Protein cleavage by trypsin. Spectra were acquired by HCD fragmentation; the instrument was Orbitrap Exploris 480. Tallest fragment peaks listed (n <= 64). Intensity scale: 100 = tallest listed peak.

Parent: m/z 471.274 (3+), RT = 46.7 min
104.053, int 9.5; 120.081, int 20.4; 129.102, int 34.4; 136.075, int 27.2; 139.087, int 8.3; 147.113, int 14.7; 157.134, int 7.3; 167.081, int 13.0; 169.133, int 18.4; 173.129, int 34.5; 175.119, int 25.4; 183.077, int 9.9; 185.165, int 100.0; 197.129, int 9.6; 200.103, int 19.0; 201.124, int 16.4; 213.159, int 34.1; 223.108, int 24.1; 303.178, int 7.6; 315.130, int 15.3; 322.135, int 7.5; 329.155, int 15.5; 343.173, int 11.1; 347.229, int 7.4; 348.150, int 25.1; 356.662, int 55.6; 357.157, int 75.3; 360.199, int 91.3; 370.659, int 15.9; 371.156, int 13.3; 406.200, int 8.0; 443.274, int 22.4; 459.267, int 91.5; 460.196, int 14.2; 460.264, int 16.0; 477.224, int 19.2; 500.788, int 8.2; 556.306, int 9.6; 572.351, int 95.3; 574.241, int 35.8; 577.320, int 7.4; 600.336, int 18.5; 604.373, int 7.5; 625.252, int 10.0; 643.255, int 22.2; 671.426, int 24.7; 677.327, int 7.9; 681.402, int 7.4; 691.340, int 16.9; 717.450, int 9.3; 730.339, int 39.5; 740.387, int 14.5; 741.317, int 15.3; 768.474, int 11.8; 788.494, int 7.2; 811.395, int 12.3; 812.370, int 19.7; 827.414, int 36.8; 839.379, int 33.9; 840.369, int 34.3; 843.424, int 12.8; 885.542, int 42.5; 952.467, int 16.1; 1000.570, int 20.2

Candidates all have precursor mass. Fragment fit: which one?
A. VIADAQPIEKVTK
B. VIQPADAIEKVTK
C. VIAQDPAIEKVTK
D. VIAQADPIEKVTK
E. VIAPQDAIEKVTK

Answer: C
The b and y ion matches total 6 for A, 7 for B, 10 for C, 8 for D and 7 for E.

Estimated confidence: fairly confident
Explained peaks: 147.113: y1 +K; 347.229: y3 +VT; 717.450: y6 +IEK; 788.494: y7 +A; 885.542: y8 +P; 443.274: y8^2; 1000.570: y9 +D; 500.788: y9^2; 600.336: y11^2 +AQ; 213.159: b2 +VI; 129.102: y1-H2O; 556.306: y10-NH3^2; 185.165: a2